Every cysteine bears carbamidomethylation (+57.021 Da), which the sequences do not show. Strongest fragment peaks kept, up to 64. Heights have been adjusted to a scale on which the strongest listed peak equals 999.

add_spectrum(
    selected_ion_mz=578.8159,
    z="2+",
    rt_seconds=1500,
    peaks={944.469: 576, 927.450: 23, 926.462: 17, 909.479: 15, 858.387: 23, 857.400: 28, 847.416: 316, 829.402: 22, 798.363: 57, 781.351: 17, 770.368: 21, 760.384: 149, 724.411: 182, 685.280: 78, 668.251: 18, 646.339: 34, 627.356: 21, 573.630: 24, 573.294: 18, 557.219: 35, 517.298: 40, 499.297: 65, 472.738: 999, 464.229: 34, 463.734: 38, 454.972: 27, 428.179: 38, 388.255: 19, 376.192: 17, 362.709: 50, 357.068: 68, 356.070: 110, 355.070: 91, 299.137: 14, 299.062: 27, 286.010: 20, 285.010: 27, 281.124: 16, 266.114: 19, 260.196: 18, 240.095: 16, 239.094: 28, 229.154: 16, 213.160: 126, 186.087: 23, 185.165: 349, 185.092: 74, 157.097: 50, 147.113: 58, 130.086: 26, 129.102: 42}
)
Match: IVPSNEEQIK - 99%
Molecular formula: C50H85N13O18
Calculated mass: 1155.6136 Da
Backbone bonds with an ion: 8 of 9
Protein match: Carboxypeptidase A2 (CPA2, P48052)
Organism: Homo sapiens
Observed mass: 1155.617 Da
Annotated peaks: y1 147.113 | y2 260.196 | y3 388.255 | y4 517.298 | y5 646.339 | y6 760.384 | y7 847.416 | y8 944.469 | y8++ 472.738 | b2 213.160 | y1-H2O 129.102 | y1-NH3 130.086 | y7-H2O 829.402 | y8-H2O 926.462 | y8-NH3 927.450 | y8-H2O++ 463.734 | y8-NH3++ 464.229 | a2 185.165 | internal PS-CO 157.097 | internal PS 185.092 | internal PSN-H2O 281.124 | internal PSN 299.137 | internal PSNE 428.179 | internal PSNEE 557.219 | internal PSNEEQ 685.280

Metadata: The biological material was derived from Homo sapiens. The fragmentation method was HCD.